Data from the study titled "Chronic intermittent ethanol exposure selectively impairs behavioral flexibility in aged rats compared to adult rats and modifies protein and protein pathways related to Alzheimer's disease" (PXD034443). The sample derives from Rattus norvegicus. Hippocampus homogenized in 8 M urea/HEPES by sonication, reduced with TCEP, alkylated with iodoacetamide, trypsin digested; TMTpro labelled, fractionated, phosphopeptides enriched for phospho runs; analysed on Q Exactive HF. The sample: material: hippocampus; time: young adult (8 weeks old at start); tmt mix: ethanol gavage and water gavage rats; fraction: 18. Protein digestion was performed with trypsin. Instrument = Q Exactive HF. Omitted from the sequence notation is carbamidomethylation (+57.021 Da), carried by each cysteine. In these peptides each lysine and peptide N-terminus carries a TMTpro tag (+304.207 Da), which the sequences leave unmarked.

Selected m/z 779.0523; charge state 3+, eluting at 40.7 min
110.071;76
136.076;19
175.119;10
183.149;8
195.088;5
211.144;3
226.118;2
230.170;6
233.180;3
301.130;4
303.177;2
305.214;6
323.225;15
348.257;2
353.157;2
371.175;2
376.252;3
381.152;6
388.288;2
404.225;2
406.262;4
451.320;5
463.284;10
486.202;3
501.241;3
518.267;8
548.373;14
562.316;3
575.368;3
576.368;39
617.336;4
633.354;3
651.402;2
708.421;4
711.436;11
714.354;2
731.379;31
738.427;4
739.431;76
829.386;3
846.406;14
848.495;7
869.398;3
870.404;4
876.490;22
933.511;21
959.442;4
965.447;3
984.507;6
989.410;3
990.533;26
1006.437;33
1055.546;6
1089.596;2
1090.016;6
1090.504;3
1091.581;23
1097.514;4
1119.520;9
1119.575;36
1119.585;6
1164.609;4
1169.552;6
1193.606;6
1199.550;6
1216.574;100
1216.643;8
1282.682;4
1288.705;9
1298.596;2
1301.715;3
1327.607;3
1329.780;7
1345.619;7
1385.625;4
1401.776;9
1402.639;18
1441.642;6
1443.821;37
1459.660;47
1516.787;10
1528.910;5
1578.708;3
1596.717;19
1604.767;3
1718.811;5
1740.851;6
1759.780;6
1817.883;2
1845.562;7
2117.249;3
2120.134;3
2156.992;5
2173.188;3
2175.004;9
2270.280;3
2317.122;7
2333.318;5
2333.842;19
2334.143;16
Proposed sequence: TGIYHGGEPLCDNVNTQR 0.99
Mods: only the fixed ones | Molecular formula: C92[13C]7H156N28[15N]2O33S | Cleavages seen: 17 of 17 | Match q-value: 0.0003 | From protein: Phosphatidylinositol 4,5-bisphosphate 3-kinase catalytic subunit alpha isoform (Pik3ca, A0A0G2K344) | Residues: 358-375 | Measured neutral mass: 2334.135 Da
Assigned peaks:
| m/z | ion |
|---|---|
| 1216.574 | y10 |
| 110.071 | imm. H |
| 739.431 | b4 |
| 1459.660 | y13 |
| 576.368 | b3 |
| 1119.575 | b8 |
| 1006.437 | y8 |
| 731.379 | y6 |
| 990.533 | b7 |
| 1091.581 | a8 |
| 876.490 | b5 |
| 933.511 | b6 |
| 136.076 | imm. Y |
| 1596.717 | y14 |
| 1402.639 | y12 |
| 548.373 | a3 |
| 846.406 | y7 |
| 711.436 | a4 |
| 463.284 | b2 |
| 175.119 | y1 |
| 1119.520 | y9 |
| 183.149 | int(PL-CO) |
| 518.267 | y4 |
| 848.495 | a5 |
| 1345.619 | y11 |
| 1199.550 | y10-NH3 |
| 305.214 | intact tag |
| 1441.642 | y13-H2O |
| 381.152 | int(HGGE) |
| 1759.780 | y15 |
| 1718.811 | b13 |
| 195.088 | int(HG) |
| 617.336 | y5 |
| 406.262 | b1 |
| 301.130 | int(YH) |
| 1604.767 | b12 |
| 1327.607 | y11-H2O |
| 486.202 | int(PLCD) |
| 211.144 | int(PL) |
| 989.410 | y8-NH3 |
| 965.447 | y17²⁺ |
| 829.386 | y7-NH3 |
| 501.241 | y4-NH3 |
| 1578.708 | y14-H2O |
| 714.354 | y6-NH3 |
| 303.177 | y2 |
| 1817.883 | b14 |
| 404.225 | y3 |
| 371.175 | int(PLC) |